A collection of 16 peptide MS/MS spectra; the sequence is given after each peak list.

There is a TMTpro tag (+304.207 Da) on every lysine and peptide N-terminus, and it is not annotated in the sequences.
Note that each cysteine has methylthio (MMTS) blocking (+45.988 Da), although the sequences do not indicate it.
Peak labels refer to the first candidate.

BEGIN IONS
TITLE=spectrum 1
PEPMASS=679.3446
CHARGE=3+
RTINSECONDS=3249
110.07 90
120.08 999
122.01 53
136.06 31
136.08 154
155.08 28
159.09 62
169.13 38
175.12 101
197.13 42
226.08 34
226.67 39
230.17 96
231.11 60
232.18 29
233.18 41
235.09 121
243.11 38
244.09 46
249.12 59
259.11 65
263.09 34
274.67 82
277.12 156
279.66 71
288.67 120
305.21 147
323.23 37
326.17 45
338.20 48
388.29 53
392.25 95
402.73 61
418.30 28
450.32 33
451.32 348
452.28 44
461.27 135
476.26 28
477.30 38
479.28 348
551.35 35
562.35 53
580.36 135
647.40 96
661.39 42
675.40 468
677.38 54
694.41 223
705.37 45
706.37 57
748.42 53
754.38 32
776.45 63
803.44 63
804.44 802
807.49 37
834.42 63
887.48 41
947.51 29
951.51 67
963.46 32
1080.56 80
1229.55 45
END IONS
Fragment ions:
y1 +K 451.32
y2 +E 580.36
y3 +N 694.41
y4 +I 807.49
b1 +S 392.25
b2 +S 479.28
b4 +PV 675.40
b5 +E 804.44
b6 +F 951.51
b7 +E 1080.56
b8 +C 1229.55
y2-H2O 562.35
y3-NH3 677.38
b2-H2O 461.27
a4 647.40
a5 776.45
int. PV-CO 169.13
int. PV 197.13
int. NE-H2O 226.08
int. CI-CO 235.09
int. NE 244.09
int. EF-CO 249.12
int. EF-H2O 259.11
int. CI 263.09
int. EF 277.12
int. PVE 326.17
Imm-F 120.08
whole tag 305.21
Interpretation: SSPVEFECINEK (prob. 99%)
Monoisotopic mass: 2035.0251 Da; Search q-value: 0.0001; From protein: Copine-3 (CPNE3, O75131); Order taken from the database: P3-V4

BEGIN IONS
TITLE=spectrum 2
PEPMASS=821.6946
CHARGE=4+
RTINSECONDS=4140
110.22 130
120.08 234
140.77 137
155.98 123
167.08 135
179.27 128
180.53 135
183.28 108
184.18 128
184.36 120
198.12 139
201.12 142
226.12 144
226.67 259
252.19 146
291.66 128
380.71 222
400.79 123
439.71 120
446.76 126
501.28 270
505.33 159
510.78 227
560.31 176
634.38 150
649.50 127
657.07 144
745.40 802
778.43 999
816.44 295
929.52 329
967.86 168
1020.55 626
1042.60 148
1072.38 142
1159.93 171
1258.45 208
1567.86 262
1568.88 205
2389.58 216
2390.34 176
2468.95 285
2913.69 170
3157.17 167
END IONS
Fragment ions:
y4 501.28
y6 +PF 745.40
y7 +A 816.44
y8 +L 929.52
y9 +L 1042.60
y15 1567.86
b2 +TV 505.33
b3 +E 634.38
b5 +SG 778.43
b7 +LE 1020.55
int. PQ-CO 198.12
int. VT 201.12
int. PQ 226.12
Imm-F 120.08
Interpretation: TVESGLEVAAAPSVTPQAGTALLAPFPTQR (prob. 90%)
Monoisotopic mass: 3282.7784 Da; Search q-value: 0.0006; From protein: Host cell factor 1 (HCFC1, P51610); Order taken from the database: T1-V2, S4-G5, L6-E7, V8-T15, P16-A21, P25-F26, P27-R30

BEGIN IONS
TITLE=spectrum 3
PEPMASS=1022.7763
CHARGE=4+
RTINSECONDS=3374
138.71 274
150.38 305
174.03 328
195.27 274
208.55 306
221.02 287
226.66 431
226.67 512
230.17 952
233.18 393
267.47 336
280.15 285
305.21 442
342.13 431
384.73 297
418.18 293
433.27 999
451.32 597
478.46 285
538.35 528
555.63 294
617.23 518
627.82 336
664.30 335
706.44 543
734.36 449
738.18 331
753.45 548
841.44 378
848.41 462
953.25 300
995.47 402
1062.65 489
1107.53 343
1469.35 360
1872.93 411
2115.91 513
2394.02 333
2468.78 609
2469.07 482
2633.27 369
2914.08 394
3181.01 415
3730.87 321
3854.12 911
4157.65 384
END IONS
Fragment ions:
y1 +K 451.32
y2 +S 538.35
y4 +NT 753.45
y7 +LPV 1062.65
b1 +Q 433.27
b4 +GED 734.36
b5 +N 848.41
b8 +STA 1107.53
whole tag 305.21
Interpretation: QGEDNSTAQDTEELEKEIREDLPVNTSK (prob. 90%)
Monoisotopic mass: 4087.1015 Da; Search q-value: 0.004; From protein: Protein LYRIC (MTDH, Q86UE4); Order taken from the database: G2-D4, S6-A8, Q9-D21, L22-V24, N25-T26

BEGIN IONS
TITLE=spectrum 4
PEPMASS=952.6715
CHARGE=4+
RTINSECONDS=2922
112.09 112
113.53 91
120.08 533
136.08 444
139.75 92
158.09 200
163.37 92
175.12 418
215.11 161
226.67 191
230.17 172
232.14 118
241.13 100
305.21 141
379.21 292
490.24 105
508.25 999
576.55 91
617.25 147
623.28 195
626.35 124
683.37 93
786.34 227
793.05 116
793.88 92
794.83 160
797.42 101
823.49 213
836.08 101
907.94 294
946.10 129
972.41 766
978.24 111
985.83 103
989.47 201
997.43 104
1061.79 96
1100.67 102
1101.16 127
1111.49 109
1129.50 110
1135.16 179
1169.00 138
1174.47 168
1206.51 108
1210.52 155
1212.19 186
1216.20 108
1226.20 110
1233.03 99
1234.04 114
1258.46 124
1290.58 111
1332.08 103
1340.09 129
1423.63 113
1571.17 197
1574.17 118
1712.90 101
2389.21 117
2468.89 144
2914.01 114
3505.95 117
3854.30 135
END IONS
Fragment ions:
y1 +R 175.12
y2 +G 232.14
y3 +F 379.21
y4 +E 508.25
y5 +D 623.28
y6 +Y 786.34
y8 +GE 972.41
y10 +SD 1174.47
y13++ +REE 794.83
y16++ +YIE 997.43
y18++ +VE 1111.49
y20++ +EN 1233.03
b3 +TGY 626.35
b4 +G 683.37
b6 +GG 797.42
b12++ 793.88
b14++ +VE 907.94
b15++ +Y 989.47
b22+++ 946.10
y1-NH3 158.09
y2-NH3 215.11
y4-H2O 490.24
Imm-R-NH3 112.09
Imm-F 120.08
Imm-Y 136.08
whole tag 305.21
Interpretation: TGYGGGFNERENVEYIEREESDGEYDEFGR (prob. 99%)
Monoisotopic mass: 3806.6893 Da; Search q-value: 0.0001; From protein: Zinc finger Ran-binding domain-containing protein 2 (ZRANB2, O95218); Order taken from the database: T1-Y3, F7-R10, E11-N12, V13-E14, I16-E17, R18-E20, S21-D22, G23-E24

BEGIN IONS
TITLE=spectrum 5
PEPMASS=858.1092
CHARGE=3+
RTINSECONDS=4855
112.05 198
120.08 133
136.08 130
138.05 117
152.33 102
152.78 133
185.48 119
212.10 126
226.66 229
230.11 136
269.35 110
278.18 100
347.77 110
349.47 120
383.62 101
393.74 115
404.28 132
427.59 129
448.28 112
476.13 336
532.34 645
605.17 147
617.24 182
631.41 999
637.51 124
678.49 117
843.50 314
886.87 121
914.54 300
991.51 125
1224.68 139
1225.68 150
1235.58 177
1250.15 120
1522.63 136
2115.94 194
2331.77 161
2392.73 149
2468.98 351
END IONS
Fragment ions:
y7++ 393.74
y8 +G 843.50
y9 +A 914.54
y11 +FY 1224.68
b1 +V 404.28
b2 +Q 532.34
b3 +V 631.41
b6 +PNC 991.51
b8 +DE 1235.58
int. PN 212.10
int. AGT 230.11
int. PNCD 476.13
int. PNCDE 605.17
Imm-F 120.08
Imm-Y 136.08
y11 iso1 1225.68
Interpretation: VQVPNCDEIFYAGTGNLLLR (prob. 90%)
Monoisotopic mass: 2571.3150 Da; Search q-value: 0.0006; From protein: Coatomer subunit alpha (COPA, P53621); Order taken from the database: P4-C6, D7-E8, F10-Y11, T14-R20

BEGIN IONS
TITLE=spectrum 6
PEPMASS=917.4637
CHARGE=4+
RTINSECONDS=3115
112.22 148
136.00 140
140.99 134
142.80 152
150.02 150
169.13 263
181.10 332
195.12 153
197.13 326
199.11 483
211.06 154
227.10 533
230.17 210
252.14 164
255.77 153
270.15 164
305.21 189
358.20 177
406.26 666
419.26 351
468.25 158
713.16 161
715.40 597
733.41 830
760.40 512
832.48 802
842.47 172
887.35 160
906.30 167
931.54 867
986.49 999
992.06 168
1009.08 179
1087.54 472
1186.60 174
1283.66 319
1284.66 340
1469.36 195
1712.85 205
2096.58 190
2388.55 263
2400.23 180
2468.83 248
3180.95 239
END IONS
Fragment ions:
y7 760.40
y9 +PE 986.49
y10 +T 1087.54
y11 +V 1186.60
y12 +P 1283.66
b1 +T 406.26
b4 +PET 733.41
b5 +V 832.48
b6 +V 931.54
b4-H2O 715.40
int. VP-CO 169.13
int. PT-H2O 181.10
int. VP 197.13
int. PT 199.11
int. PE 227.10
int. PTA-H2O 252.14
int. PTA 270.15
int. PELQ 468.25
whole tag 305.21
y12 iso1 1284.66
Interpretation: TPETVVPTAPELQPSTSTDQPVTPEPTSQATR (prob. 90%)
Monoisotopic mass: 3665.8597 Da; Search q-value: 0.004; From protein: Mediator of DNA damage checkpoint protein 1 (MDC1, Q14676); Order taken from the database: P2-T4, P7-Q20, P24-E25, P26-R32

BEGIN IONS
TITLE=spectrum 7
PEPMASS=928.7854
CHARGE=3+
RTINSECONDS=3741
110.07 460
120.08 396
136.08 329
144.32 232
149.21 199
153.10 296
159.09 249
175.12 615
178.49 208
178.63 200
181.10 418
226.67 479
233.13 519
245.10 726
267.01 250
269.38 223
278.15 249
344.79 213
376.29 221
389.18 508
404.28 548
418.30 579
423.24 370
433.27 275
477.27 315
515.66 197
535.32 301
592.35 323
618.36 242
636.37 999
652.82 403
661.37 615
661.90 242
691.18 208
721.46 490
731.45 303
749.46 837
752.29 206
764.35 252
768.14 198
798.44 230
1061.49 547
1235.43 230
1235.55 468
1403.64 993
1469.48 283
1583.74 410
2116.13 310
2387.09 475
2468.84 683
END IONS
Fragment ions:
y1 +R 175.12
y7 752.29
y10 +PVI 1061.49
y12 +SS 1235.55
y14 +PA 1403.64
b1 +V 404.28
b2 +M 535.32
b3 +T 636.37
b4 +I 749.46
y16-CH4SO 1583.74
b3-H2O 618.36
b4-H2O 731.45
a1 376.29
a4 721.46
int. PYQ 389.18
Imm-Y 136.08
Interpretation: VMTIPYQPM[Oxidation]PASSPVICAGGQDR (prob. 90%)
Monoisotopic mass: 2783.3439 Da; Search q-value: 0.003; From protein: Poly(rC)-binding protein 1 (PCBP1, Q15365); Order taken from the database: P5-M9, P10-A11, P14-I16, C17-D22

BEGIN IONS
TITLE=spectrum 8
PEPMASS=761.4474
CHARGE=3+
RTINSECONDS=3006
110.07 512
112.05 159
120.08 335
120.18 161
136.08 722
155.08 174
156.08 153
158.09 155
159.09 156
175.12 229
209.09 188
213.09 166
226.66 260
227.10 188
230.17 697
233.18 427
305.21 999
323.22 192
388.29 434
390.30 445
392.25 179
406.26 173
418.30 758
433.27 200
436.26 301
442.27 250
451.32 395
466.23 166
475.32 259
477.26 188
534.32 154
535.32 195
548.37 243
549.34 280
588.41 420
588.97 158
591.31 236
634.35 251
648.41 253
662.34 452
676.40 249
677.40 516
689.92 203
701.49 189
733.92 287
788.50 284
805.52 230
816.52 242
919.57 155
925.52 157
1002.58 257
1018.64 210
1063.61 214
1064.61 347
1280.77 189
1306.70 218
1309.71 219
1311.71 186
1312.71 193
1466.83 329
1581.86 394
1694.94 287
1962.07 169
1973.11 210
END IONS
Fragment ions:
y1 +K 451.32
y4 +PTR 805.52
y5 +N 919.57
y6 +V 1018.64
y8 +YV 1280.77
y10 +GE 1466.83
y10++ 733.92
y11 +D 1581.86
y12 +I 1694.94
b1 +I 418.30
b2 +G 475.32
b3 +I 588.41
b4 +I 701.49
b5 +D 816.52
b7 +GE 1002.58
y4-NH3 788.50
a1 390.30
Imm-Y 136.08
whole tag 305.21
Interpretation: IGIIDGEYVVNPTRK (prob. 99%)
Monoisotopic mass: 2281.3291 Da; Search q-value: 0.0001; From protein: Polyribonucleotide nucleotidyltransferase 1, mitochondrial (PNPT1, Q8TCS8); Order taken from the database: G6-E7, Y8-V9, P12-R14

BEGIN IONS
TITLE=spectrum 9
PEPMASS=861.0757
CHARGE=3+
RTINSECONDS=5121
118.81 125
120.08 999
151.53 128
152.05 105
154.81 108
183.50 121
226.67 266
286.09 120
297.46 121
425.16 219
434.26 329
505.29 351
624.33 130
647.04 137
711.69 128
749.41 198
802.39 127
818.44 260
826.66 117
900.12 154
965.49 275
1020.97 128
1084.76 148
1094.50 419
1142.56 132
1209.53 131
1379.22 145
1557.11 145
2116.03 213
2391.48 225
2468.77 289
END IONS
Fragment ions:
y3 +TCR 425.16
y10 1094.50
y11 +D 1209.53
b1 +E 434.26
b2 +A 505.29
b4 +PF 749.41
b6 +SE 965.49
b5-H2O 818.44
Imm-F 120.08
Interpretation: EAPFSEFFLDPGTSVLDTCR (prob. 90%)
Monoisotopic mass: 2580.2201 Da; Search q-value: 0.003; From protein: Tyrosine--tRNA ligase, mitochondrial (YARS2, Q9Y2Z4); Order taken from the database: P3-F4, S5-E6, F7-L9, P11-D17, T18-R20

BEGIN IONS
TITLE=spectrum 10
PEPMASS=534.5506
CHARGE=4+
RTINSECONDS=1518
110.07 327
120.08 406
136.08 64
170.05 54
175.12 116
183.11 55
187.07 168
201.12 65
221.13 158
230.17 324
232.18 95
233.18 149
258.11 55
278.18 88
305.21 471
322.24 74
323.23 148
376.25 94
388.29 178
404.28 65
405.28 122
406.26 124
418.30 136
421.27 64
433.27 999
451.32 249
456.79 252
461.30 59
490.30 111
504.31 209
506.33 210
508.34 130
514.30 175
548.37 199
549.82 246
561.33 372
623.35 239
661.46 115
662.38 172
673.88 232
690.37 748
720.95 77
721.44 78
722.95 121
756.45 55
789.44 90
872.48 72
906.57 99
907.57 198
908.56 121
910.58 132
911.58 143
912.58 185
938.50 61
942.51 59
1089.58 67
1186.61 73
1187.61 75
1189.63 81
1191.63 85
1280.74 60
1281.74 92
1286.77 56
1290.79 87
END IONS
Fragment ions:
y1 +K 451.32
y2 +P 548.37
y4++ +HR 421.27
y5++ +A 456.79
y6++ +D 514.30
y7++ +A 549.82
y8++ +F 623.35
y9++ +T 673.88
b1 +Q 433.27
b2 +A 504.31
b3 +G 561.33
b4 +E 690.37
b5 +V 789.44
b6-H2O 872.48
a1 405.28
a4 662.38
int. VT-H2O 183.11
int. GE 187.07
int. VT 201.12
int. AGE 258.11
Imm-H 110.07
Imm-F 120.08
whole tag 305.21
Interpretation: QAGEVTFADAHRPK (prob. 99%)
Monoisotopic mass: 2134.1780 Da; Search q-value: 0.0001; From protein: Serine/arginine-rich splicing factor 5 (SRSF5, Q13243); Order taken from the database: H11-R12

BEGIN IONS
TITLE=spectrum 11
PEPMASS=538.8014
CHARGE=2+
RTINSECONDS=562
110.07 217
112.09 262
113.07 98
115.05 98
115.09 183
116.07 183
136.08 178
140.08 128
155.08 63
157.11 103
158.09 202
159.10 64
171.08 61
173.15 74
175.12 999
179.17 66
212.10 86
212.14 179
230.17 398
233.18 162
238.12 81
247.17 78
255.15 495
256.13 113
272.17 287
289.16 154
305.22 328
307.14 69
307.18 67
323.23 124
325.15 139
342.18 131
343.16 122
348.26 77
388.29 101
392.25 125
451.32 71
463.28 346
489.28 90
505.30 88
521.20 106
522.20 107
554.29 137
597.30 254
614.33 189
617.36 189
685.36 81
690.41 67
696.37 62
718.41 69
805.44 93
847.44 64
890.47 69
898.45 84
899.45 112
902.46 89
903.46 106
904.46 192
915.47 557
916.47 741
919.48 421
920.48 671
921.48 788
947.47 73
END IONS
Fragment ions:
y1 +R 175.12
y2 +P 272.17
y6 614.33
y7 +A 685.36
b1 +S 392.25
b2 +A 463.28
b4 +PG 617.36
b5 +T 718.41
b6 +S 805.44
y1-H2O 157.11
y1-NH3 158.09
y2-NH3 255.15
y3-NH3 342.18
y6-NH3 597.30
a5 690.41
int. PGT-H2O 238.12
int. PGT 256.13
int. PGTS 343.16
Imm-R-NH3 112.09
whole tag 305.22
Interpretation: SAPGTSPR (prob. 99%)
Monoisotopic mass: 1075.5947 Da; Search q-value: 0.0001; From protein: Protein ENL (MLLT1, Q03111); Order taken from the database: P3-G4

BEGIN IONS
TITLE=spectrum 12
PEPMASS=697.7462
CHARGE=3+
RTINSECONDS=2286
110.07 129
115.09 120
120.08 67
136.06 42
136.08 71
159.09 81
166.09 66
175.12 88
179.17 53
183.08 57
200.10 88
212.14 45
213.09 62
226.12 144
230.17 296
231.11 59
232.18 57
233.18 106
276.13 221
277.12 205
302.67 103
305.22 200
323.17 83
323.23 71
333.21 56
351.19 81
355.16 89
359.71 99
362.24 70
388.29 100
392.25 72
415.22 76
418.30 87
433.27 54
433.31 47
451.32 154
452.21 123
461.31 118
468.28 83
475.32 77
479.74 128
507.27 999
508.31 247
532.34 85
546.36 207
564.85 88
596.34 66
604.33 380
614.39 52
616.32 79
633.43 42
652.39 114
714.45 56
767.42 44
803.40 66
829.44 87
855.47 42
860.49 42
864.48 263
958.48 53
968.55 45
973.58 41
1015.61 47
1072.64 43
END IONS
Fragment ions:
y1 +K 451.32
y3 +NS 652.39
y4 +D 767.42
y5 +P 864.48
y8++ +DLV 596.34
b1 +Y 468.28
b3 +KD 1015.61
b3++ 508.31
b4++ +L 564.85
b5++ +V 614.39
y1-H2O 433.31
Imm-Y 136.08
whole tag 305.22
Interpretation: YKDLVPDNSK (prob. 99%)
Monoisotopic mass: 2090.2193 Da; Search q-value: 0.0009; From protein: RNA transcription, translation and transport factor protein (RTRAF, Q9Y224); Order taken from the database: N8-S9

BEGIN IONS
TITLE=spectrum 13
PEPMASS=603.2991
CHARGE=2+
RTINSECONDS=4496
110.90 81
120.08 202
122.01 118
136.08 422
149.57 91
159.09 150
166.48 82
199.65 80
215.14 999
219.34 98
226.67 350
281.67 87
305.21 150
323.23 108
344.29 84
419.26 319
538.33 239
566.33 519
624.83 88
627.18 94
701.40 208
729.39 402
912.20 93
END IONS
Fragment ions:
y2 +PV 215.14
b1 +N 419.26
b2 +F 566.33
b3 +Y 729.39
a2 538.33
a3 701.40
Imm-F 120.08
Imm-Y 136.08
whole tag 305.21
Interpretation: NFYLCPV (prob. 90%)
Monoisotopic mass: 1204.5945 Da; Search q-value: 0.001; From protein: Double-stranded RNA-specific adenosine deaminase (ADAR, P55265); Order taken from the database: L4-C5, P6-V7

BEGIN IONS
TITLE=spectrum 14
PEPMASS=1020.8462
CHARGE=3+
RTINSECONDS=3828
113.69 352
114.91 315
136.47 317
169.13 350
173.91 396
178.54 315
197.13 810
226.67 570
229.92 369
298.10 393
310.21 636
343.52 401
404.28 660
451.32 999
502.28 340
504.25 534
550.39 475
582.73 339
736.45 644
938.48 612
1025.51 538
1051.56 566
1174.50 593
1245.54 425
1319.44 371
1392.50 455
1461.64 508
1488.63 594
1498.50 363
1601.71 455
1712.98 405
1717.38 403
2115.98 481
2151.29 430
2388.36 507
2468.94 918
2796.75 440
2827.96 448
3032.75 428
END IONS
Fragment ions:
y1 +K 451.32
y2 +V 550.39
y4 +GE 736.45
y7 +GEE 1051.56
b1 +V 404.28
b7 938.48
b8 +S 1025.51
b9 +C 1174.50
b10 +A 1245.54
b12 +QD 1488.63
b13 +L 1601.71
int. LPV 310.21
Interpretation: VGSSSSESCAQDLPVLVGEEGEVK (prob. 90%)
Monoisotopic mass: 3059.5288 Da; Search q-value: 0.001; From protein: Protein SCAF11 (SCAF11, Q99590); Order taken from the database: G2-E7, Q11-D12, P14-V17, G18-E20, G21-E22

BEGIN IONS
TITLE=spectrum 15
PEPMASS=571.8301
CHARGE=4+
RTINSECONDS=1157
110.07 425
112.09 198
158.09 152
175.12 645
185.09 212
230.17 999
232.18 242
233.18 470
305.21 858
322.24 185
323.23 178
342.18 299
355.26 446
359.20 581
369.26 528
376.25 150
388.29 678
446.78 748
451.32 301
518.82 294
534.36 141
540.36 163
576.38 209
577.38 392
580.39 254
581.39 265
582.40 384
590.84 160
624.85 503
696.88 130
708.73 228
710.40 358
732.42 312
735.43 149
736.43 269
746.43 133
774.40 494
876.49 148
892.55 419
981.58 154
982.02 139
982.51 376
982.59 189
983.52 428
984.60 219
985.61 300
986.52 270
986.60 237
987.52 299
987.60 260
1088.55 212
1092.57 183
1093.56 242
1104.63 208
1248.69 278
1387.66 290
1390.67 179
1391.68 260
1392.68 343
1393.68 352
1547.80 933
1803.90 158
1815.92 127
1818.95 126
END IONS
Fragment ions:
y1 +R 175.12
y3 +PS 359.20
y5 +TK 892.55
y5++ 446.78
y7 +PD 1104.63
y9 +GS 1248.69
y9++ 624.85
y12 +PSD 1547.80
y12++ 774.40
b1++ +K 369.26
b4++ +PSD 518.82
b6++ +GS 590.84
b8++ +PD 696.88
y1-NH3 158.09
y3-NH3 342.18
Imm-R-NH3 112.09
whole tag 305.21
Interpretation: KPSDGSPDTKPSR (prob. 99%)
Monoisotopic mass: 2283.3004 Da; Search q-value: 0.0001; From protein: Proline-rich protein PRCC (PRCC, Q92733); Order taken from the database: P2-D4, G5-S6, P7-D8, T9-K10, P11-S12

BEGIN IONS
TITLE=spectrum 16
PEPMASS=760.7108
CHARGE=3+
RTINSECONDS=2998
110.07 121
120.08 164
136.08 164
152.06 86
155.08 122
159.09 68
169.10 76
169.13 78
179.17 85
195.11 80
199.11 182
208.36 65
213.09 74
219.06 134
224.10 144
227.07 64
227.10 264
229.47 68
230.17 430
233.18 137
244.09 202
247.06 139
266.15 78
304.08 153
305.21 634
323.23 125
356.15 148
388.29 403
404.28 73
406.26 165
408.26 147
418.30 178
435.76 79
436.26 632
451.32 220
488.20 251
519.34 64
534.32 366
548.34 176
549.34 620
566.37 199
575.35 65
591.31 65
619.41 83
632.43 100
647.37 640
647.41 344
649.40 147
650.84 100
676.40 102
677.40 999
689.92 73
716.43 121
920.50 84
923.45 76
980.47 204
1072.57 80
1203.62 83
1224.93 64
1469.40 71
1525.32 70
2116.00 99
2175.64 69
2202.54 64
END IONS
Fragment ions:
y4 488.20
y5 +K 920.50
y8 +PAD 1203.62
y9++ +P 650.84
b1 +M 436.26
b2 +L 549.34
b3 +Q 677.40
b5 +PC 923.45
b6 +G 980.47
y2-H2O 244.09
a1 408.26
a3 649.40
int. PPA 266.15
int. PCG 304.08
int. PEE 356.15
int. PADK 716.43
whole tag 305.21
Interpretation: MLQPCGPPADKPEEN (prob. 99%)
Monoisotopic mass: 2279.1245 Da; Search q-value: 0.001; From protein: Splicing factor 3B subunit 5 (SF3B5, Q9BWJ5); Order taken from the database: P4-C5, P8-D10, P12-N15

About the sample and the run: The biological material was derived from Homo sapiens. Recorded for this sample: strain: LNCaP; material: nuclear lysate. The proteins were cleaved with trypsin. Acquisition: HCD on Orbitrap Exploris 480.